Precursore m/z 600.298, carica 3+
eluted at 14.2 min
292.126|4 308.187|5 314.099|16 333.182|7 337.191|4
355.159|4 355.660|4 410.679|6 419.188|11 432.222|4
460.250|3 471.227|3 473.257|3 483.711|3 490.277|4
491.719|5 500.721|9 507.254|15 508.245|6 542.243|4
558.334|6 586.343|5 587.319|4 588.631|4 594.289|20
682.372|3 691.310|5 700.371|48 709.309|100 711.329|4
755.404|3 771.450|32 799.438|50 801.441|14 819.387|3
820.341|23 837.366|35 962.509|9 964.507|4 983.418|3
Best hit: TRTQVGGVYQN(deam)SSSTGR [0.90]
Mods: deamidation on N11; Molecular formula: C72H119N25O29; Intensity explained: 78%; Bonds covered: 7 of 16; Neutral mass: 1797.872 Da
Marked peaks: y3 (333.182) | y5 (507.254) | y6 (594.289) | y7 (709.309) | y7²⁺ (355.159) | y8 (837.366) | y8²⁺ (419.188) | y9²⁺ (500.721) | b7 (700.371) | b8 (799.438) | b9 (962.509) | y7-H2O (691.310) | y8-NH3 (820.341) | y8-NH3²⁺ (410.679) | y9-NH3 (983.418) | y9-H2O²⁺ (491.719) | b7-H2O (682.372) | a8 (771.450) | YQ internal (292.126)

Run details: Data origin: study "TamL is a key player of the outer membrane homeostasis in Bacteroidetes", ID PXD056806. The sample material stems from Flavobacterium johnsoniae. Sample details: medium: CYE medium. The protease used was trypsin. Note that the instrument was timsTOF Pro.